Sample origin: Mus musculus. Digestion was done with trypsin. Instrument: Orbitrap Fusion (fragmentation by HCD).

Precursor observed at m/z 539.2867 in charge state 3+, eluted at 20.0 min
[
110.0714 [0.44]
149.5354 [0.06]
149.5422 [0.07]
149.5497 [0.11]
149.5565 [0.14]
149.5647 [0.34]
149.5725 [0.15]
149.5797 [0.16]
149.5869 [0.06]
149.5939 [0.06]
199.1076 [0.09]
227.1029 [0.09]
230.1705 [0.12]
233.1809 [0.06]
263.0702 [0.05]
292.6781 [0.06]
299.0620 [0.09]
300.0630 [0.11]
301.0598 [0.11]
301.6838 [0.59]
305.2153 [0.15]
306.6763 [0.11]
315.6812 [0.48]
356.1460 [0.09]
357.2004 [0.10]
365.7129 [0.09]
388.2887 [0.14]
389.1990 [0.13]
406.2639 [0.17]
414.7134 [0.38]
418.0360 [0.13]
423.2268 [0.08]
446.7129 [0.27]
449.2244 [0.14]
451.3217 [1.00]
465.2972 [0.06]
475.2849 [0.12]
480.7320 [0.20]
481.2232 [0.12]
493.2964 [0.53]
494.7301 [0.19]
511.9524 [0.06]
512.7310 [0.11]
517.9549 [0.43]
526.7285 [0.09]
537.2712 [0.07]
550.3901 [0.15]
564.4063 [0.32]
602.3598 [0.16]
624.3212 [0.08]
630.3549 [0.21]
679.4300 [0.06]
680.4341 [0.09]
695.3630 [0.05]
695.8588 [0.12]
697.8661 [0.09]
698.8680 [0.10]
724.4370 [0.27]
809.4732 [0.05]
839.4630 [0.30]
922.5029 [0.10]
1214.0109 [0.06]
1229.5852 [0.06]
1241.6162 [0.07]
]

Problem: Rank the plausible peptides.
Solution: [+304.2071]-TSHM[+15.9949]DC[+57.0215]IK[+304.2071], 99%

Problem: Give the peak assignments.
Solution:
imm. H: 110.07
M[+15.9949]D internal: 263.07
tag ion: 305.22
b3-H2O^2: 306.68
b3^2: 315.68
b4^2: 389.20
b1: 406.26
b5^2: 446.71
y1: 451.32
a2: 465.30
b2-H2O: 475.28
b2: 493.30
precursor-CH4SO^3: 517.95
b6^2: 526.73
y2: 564.41
a3: 602.36
b3: 630.35
y3: 724.44
y4: 839.46
y5-CH4SO: 922.50

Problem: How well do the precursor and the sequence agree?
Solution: Against the calculated m/z of 539.2858, the error is +1.7 ppm.